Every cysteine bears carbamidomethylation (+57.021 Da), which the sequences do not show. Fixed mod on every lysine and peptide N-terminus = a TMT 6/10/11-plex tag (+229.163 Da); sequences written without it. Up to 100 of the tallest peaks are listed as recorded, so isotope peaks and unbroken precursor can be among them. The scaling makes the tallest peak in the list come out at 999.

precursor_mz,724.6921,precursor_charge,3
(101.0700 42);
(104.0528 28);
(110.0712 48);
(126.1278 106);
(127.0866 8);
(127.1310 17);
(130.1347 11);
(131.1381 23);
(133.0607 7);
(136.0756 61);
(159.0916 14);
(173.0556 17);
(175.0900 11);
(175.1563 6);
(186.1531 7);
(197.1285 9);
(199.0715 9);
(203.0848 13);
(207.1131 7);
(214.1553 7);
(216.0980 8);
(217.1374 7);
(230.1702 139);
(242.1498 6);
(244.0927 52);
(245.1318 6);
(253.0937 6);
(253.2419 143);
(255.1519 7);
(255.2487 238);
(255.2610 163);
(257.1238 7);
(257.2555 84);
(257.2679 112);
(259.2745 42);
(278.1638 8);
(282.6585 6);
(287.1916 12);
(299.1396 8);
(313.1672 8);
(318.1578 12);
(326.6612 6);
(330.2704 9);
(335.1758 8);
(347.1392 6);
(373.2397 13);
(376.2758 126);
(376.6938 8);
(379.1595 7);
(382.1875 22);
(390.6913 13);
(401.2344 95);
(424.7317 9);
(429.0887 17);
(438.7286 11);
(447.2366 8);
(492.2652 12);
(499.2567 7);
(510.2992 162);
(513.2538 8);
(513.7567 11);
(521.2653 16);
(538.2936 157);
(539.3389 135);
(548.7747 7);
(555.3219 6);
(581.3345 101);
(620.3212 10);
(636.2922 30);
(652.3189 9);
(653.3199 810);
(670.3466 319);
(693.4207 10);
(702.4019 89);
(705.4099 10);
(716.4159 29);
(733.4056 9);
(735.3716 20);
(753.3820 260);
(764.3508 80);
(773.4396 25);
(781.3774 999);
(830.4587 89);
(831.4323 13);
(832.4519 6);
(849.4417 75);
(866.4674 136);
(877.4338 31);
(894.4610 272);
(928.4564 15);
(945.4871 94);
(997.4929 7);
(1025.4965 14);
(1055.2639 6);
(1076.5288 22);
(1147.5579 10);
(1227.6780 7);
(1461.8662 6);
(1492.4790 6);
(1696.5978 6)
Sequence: GNHDQLMAMN(deam)GAYYK (near certain)
PTMs: deamidation on N10; Elemental formula: C89[13C]8H148N22[15N]2O28S2; Mass error: -0.0 ppm; Intensity explained: 72%; Cleavages seen: 14 of 14; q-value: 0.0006; Residues whose order the peaks leave open: none
Peak identities:
y(1): 376.2758
y(2): 539.3389
y(3): 702.4019
y(4): 773.4396
y(5): 830.4587
y(6): 945.4871
y(7): 1076.5288
y(8): 1147.5579
b(1): 287.1916
b(2): 401.2344
b(3): 538.2936
b(4): 653.3199
b(5): 781.3774
b(6): 894.4610
b(7): 1025.4965
b(7)^2: 513.2538
b(8)^2: 548.7747
y(6)-NH3: 928.4564
b(3)-NH3: 521.2653
b(4)-NH3: 636.2922
b(4)-H2O^2: 318.1578
b(5)-NH3: 764.3508
b(5)-H2O^2: 382.1875
b(6)-NH3: 877.4338
b(6)-H2O^2: 438.7286
a(2): 373.2397
a(3): 510.2992
a(5): 753.3820
a(6): 866.4674
N(deam)G internal: 173.0556
MA-CO internal: 175.0900
MA internal: 203.0848
QL-CO internal: 214.1553
DQ-CO internal: 216.0980
LM-CO internal: 217.1374
QL internal: 242.1498
DQ internal: 244.0927
LM internal: 245.1318
HD internal: 253.0937
imm Q: 101.0700
imm M: 104.0528
imm H: 110.0712
imm Y: 136.0756
whole tag: 230.1702
tag reporter: 126.1278
tag reporter: 127.1310
tag reporter: 130.1347
tag reporter: 131.1381

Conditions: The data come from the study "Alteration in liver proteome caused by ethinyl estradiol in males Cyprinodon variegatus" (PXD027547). Species of origin: Cyprinodon variegatus. Conditions of this sample: run type: fraction series; material: liver; sex: male; TMT mix: 5 ethinyl estradiol 100 ng/L pools and 5 solvent control (DMSO) pools; time: 7 days exposure. Enzyme used for proteolysis: trypsin. The experiment used LTQ Orbitrap Elite as its mass spectrometer.